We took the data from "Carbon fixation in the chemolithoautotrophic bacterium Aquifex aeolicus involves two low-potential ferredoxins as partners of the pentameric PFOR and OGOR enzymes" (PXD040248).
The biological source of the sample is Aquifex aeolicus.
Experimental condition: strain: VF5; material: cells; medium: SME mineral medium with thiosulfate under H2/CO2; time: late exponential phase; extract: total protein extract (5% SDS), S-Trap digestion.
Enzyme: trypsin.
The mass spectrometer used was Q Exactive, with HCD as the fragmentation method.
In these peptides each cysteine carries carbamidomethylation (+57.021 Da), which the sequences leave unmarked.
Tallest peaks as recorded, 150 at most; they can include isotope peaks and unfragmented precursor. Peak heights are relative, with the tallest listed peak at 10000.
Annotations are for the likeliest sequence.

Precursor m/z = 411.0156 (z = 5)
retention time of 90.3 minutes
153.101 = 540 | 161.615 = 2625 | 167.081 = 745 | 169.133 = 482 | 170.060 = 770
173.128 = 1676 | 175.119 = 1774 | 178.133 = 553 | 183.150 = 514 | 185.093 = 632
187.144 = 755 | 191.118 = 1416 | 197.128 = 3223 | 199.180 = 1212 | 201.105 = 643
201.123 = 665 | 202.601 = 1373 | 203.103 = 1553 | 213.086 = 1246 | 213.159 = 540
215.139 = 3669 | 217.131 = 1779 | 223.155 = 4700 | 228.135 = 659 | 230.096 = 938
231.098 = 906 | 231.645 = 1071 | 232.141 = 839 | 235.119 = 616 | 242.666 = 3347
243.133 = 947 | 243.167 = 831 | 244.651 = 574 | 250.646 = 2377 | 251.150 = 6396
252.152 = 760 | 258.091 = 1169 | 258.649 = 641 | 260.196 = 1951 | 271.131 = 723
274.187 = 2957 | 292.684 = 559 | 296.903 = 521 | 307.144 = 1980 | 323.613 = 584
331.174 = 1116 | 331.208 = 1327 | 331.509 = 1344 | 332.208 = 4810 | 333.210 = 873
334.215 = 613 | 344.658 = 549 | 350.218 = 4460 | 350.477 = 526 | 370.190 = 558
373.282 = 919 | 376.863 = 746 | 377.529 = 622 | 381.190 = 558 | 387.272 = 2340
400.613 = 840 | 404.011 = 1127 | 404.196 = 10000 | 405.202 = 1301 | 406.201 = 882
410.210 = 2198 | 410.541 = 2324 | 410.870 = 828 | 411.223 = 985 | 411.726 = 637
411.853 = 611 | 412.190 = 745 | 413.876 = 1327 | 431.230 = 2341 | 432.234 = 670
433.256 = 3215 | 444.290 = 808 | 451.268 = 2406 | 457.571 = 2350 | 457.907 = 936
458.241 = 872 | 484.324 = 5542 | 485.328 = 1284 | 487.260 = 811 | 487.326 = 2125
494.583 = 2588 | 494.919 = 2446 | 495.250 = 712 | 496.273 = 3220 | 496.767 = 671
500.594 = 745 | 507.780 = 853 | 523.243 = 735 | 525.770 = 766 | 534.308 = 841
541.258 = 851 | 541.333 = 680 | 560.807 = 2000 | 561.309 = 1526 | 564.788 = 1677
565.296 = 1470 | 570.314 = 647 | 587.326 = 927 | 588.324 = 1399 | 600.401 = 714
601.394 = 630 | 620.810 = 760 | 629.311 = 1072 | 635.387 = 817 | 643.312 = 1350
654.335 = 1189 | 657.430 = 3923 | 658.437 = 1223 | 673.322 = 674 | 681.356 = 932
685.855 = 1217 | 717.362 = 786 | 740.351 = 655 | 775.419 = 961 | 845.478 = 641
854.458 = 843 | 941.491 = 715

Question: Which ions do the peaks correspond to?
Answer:
y2 +CK 307.144
y3 +P 404.196
y3++ 202.601
y4 +H 541.258
y4++ 271.131
y5 +L 654.335
y7 +SI 854.458
y8+++ +H 331.174
y9++ +H 564.788
y9+++ 376.863
y10++ +E 629.311
y11++ +I 685.855
y11+++ 457.571
b2 +HI 251.150
b3 +V 350.218
b4 +T 451.268
b6 +TE 681.356
y4-H2O 523.243
y8-H2O++ 487.260
b3-H2O 332.208
b4-H2O 433.256
b4-H2O++ 217.131
b5-H2O 534.308
a2 223.155
b2 iso1 252.152
y8+++ iso1 331.509
b3-H2O iso1 333.210
y3 iso1 405.202
y11+++ iso1 457.907
y11+++ iso2 458.241

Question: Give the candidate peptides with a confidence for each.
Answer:
1. HIVTTEIEHHSILHPCK [99%]

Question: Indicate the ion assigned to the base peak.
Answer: For m/z 404.196, the assignment is y3: the last 3 residues (PCK), charge 1+.